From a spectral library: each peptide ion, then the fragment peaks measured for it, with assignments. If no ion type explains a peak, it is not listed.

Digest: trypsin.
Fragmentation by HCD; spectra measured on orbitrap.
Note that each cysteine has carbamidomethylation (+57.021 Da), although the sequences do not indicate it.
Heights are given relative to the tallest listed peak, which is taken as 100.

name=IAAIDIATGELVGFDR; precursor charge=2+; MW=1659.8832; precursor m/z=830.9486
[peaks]
1064.538  100 <y10>;
1292.646  100 <y12>;
256.165  72 <b3>;
993.501  70 <y9>;
185.128  56 <b2>;
892.447  49 <y8>;
484.278  42 <b5>;
371.192  41 <int(AAID)>;
1177.624  28 <y11>;
157.134  28 <a2>;
300.155  22 <int(AID)>;
494.234  21 <y4>;
175.119  21 <y1>;
593.304  12 <y5>
$$$$
Reliability: 99%

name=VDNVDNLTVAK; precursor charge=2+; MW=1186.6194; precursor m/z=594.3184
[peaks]
760.421  100 <y7>;
215.102  51 <b2>;
329.144  49 <b3>;
1088.561  46 <y10>;
973.525  42 <y9>;
645.391  33 <y6>;
187.108  33 <a2>;
218.150  31 <y2>;
147.113  28 <y1>;
129.103  27 <y1-H2O>;
859.491  26 <y8>;
418.267  25 <y4>;
1071.534  17 <y10-NH3>;
317.218  13 <y3>;
130.086  10 <y1-NH3>
$$$$
Reliability: 99%